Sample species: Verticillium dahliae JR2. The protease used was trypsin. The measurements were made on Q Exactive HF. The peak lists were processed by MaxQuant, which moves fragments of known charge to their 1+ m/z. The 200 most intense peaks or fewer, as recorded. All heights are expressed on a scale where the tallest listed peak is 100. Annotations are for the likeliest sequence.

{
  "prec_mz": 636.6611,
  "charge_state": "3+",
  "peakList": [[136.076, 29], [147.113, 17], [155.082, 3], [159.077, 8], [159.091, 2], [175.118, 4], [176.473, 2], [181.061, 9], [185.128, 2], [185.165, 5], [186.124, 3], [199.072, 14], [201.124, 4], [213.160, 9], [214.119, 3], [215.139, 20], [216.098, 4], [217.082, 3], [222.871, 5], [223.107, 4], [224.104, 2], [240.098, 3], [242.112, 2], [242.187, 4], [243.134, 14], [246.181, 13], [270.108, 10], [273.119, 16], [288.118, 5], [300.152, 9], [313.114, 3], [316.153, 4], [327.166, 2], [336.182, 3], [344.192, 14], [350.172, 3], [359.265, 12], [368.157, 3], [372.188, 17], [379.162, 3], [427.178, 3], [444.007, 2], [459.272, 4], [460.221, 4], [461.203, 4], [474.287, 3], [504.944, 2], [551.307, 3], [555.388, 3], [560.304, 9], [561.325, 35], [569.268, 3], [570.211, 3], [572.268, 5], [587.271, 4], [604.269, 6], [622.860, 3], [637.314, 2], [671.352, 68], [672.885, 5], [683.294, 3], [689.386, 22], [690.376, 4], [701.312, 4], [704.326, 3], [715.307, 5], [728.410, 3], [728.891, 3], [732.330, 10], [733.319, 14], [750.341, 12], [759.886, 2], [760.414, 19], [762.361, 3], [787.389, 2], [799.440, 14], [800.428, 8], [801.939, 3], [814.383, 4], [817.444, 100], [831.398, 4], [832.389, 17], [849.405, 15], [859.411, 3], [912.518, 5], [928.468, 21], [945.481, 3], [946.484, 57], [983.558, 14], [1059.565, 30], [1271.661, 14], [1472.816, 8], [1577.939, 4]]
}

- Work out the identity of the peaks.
    147.113 y1+ +K
  246.181 y2+ +V
  359.265 y3+ +L
  474.287 y4+ +D
  561.325 y5+ +S
  689.386 y6+ +Q
  760.414 y7+ +A
  817.444 y8+ +G
  946.484 y9+ +E
  1059.565 y10+ +L
  159.077 b2+ +AS
  273.119 b3+ +N
  372.188 b4+ +V
  587.271 b6+ +QS
  750.341 b7+ +Y
  849.405 b8+ +V
  799.440 y8-H2O+
  800.428 y8-NH3+
  928.468 y9-H2O+
  759.886 y14-H2O++
  569.268 b6-H2O+
  732.330 b7-H2O+
  733.319 b7-NH3+
  831.398 b8-H2O+
  832.389 b8-NH3+
  945.481 b9-NH3+
  344.192 a4+
  185.165 int(VL-CO)
  186.124 int(NV-CO)
  213.160 int(VL)
  214.119 int(NV)
  215.139 int(LE-CO)
  216.098 int(QS)
  243.134 int(LE)
  300.152 int(LEG)
  316.153 int(SDL)
  350.172 int(SYV)
  379.162 int(QSY)
  136.076 Imm-Y

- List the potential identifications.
  ASNVQSYVLEGAQSDLVK, 0.99

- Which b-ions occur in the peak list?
  b2, b3, b4, b6, b7 and b8.

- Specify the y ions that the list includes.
  y1, y2, y3, y4, y5, y6, y7, y8, y9 and y10.

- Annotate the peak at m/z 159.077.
  The annotation at m/z 159.077 is b2+, which stands for the first 2 residues (AS), charge 1+.